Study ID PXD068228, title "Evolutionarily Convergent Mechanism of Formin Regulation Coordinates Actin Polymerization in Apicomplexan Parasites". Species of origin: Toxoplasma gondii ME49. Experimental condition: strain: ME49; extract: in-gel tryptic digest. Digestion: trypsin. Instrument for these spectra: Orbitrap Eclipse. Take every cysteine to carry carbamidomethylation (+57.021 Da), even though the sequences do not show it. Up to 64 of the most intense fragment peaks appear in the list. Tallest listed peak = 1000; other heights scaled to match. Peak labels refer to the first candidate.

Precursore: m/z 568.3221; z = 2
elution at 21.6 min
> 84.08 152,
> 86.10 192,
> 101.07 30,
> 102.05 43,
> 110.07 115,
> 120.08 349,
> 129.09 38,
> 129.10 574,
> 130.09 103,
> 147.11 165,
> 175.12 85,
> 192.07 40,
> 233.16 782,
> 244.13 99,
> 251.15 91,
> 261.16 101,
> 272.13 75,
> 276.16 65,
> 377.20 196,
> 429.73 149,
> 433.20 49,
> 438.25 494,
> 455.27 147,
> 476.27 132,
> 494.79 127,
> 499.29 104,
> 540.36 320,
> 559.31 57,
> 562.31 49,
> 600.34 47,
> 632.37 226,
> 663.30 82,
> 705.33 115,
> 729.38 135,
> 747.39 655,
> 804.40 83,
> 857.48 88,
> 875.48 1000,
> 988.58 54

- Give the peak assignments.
  147.11 y1 +K, 276.16 y2 +E, 377.20 y3 +T, 476.27 y4 +V, 632.37 y6 +GV, 747.39 y7 +D, 875.48 y8 +K, 438.25 y8^2, 988.58 y9 +I, 494.79 y9^2, 261.16 b2 +FI, 129.10 y1-18, 130.09 y1-17, 729.38 y7-18, 857.48 y8-18, 429.73 y8-17^2, 233.16 a2, 559.31 precursor-18^2, 244.13 internal-KD, 272.13 internal-DGV, 84.08 Imm-K-17, 86.10 Imm-L/I, 102.05 Imm-E, 120.08 Imm-F

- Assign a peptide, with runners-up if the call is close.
  * FIKDGVVTEK (confidence 0.99)

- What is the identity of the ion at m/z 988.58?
  The peak at m/z 988.58 is y9: the last 9 residues (IKDGVVTEK), charge 1+.

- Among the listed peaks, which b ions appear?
  b2.

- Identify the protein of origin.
  L-lactate dehydrogenase (LDH1, A0A125YWC9), residues 209 to 218.